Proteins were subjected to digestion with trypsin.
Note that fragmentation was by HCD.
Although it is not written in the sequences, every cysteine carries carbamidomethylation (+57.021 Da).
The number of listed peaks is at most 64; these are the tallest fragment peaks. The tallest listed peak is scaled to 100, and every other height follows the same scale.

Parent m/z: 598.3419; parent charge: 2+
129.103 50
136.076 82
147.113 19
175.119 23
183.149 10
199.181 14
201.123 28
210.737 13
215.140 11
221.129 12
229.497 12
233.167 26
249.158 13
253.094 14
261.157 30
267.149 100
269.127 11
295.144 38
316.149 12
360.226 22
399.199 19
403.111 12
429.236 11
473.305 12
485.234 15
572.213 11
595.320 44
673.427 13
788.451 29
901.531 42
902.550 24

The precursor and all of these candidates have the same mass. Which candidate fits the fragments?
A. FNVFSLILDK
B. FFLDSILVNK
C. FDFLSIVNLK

Option B.

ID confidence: 0.99
Assignments: [(147.113, "y1"), (261.157, "y2"), (360.226, "y3"), (473.305, "y4"), (673.427, "y6"), (788.451, "y7"), (901.531, "y8"), (295.144, "b2"), (129.103, "y1-H2O"), (267.149, "a2"), (316.149, "int. LDS"), (429.236, "int. LDSI")]